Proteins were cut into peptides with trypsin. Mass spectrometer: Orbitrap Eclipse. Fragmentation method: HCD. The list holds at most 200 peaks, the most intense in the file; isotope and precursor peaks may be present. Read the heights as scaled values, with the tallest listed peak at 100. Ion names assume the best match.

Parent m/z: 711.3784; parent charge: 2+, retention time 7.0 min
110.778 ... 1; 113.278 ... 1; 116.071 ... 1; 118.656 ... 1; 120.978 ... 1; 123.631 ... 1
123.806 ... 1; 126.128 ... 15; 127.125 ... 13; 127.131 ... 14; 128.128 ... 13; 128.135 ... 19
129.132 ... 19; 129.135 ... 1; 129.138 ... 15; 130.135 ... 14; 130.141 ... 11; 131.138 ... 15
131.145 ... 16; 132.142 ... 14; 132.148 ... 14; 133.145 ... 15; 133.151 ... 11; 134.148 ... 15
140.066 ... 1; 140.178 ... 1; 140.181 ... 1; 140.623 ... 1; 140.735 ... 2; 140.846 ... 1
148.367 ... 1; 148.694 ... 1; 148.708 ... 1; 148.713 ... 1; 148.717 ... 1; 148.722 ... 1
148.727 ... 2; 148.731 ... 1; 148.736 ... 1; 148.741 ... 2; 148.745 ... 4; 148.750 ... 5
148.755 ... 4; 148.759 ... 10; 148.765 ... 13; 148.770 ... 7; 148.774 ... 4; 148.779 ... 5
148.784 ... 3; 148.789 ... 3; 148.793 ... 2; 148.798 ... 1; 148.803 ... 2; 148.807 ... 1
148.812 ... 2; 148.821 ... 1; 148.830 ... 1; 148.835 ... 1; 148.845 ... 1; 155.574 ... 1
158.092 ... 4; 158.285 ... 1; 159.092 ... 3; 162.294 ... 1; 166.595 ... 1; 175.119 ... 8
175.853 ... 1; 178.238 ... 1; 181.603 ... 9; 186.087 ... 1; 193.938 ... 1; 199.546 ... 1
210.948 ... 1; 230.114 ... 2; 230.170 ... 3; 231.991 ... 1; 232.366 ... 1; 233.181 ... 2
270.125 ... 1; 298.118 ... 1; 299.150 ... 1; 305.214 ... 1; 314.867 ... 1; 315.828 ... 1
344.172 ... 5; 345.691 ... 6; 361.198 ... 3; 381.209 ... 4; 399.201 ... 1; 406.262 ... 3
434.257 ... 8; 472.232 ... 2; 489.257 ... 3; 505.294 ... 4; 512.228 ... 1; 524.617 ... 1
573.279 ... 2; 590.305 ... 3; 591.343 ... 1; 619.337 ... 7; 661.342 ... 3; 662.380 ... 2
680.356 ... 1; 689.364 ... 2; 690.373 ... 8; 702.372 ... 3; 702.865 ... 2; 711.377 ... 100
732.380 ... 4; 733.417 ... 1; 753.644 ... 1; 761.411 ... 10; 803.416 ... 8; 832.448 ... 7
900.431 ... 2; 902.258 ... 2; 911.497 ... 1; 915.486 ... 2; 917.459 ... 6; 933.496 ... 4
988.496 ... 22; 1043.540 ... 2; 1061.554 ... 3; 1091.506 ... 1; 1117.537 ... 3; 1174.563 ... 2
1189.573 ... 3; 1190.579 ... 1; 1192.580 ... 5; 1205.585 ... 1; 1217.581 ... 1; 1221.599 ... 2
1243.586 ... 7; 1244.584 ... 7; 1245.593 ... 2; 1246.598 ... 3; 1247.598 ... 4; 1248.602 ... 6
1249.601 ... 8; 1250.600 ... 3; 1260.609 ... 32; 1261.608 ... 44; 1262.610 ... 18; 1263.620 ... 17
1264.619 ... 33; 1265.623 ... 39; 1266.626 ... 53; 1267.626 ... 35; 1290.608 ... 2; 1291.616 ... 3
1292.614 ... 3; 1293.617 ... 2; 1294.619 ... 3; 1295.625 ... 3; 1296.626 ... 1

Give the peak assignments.
711.377 is p(2+), 988.496 is y9, 128.135 is reporter, 129.132 is reporter, 131.145 is reporter, 134.148 is reporter, 131.138 is reporter, 126.128 is reporter, 133.145 is reporter, 129.138 is reporter, 132.148 is reporter, 130.135 is reporter, 132.142 is reporter, 127.131 is reporter, 128.128 is reporter, 127.125 is reporter, 130.141 is reporter, 133.151 is reporter, 761.411 is b5, 175.119 is y1, 434.257 is b1, 690.373 is b4, 803.416 is y7, 619.337 is b3, 832.448 is b6, 917.459 is y8, 344.172 is y2-NH3, 933.496 is b7, 505.294 is b2, 158.092 is y1-NH3, 732.380 is y6, 489.257 is y3, 159.092 is immonium W, 406.262 is a1, 661.342 is y5, 702.372 is p-H2O(2+), 1061.554 is b8, 361.198 is y2, 590.305 is y4, 1043.540 is b8-H2O, 915.486 is b7-H2O, 573.279 is y4-NH3, 472.232 is y3-NH3, 702.865 is p-NH3(2+), 900.431 is y8-NH3, 662.380 is a4, 591.343 is a3, 305.214 is tag ion, 129.135 is reporter, 733.417 is a5

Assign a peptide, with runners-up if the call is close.
- (tmtpro)-EANAAATQWR	very strong

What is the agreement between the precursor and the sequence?
Calculated m/z: 711.3765; error: +2.7 ppm.